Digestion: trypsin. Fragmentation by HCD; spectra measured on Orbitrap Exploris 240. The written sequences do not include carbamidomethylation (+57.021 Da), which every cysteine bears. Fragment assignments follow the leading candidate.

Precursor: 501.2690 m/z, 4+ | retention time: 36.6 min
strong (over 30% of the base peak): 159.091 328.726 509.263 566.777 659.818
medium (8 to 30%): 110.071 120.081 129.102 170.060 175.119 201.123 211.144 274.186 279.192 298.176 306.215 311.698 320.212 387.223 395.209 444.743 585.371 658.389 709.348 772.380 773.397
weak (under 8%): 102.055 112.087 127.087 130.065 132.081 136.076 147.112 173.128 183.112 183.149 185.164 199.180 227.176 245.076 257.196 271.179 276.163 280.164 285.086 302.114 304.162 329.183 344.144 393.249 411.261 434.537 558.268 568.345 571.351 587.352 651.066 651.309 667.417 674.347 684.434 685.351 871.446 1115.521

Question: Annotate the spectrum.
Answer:
y10²⁺ 659.818
y8²⁺ 509.263
y9²⁺ 566.777
imm. W 159.091
b2²⁺ 129.102
y1 175.119
y7²⁺ 444.743
b5 585.371
y6-NH3 772.380
y6²⁺ 395.209
y11²⁺ 709.348
b6 684.434
y10-NH3²⁺ 651.309
internal-DE 245.076
b5-NH3 568.345
imm. R-NH3 112.087
b8³⁺ 329.183
y5-NH3 685.351
y9-NH3²⁺ 558.268
internal-DEV 344.144
internal-WD 302.114
b2 257.196
imm. E 102.055
b6-NH3 667.417
y7-NH3 871.446
y9-NH3 1115.521

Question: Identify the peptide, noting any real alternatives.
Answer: KKTNLVWDEVSGQWRR - secure

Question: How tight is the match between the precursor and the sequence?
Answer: With a calculated m/z of 501.2709, the error comes to -3.8 ppm.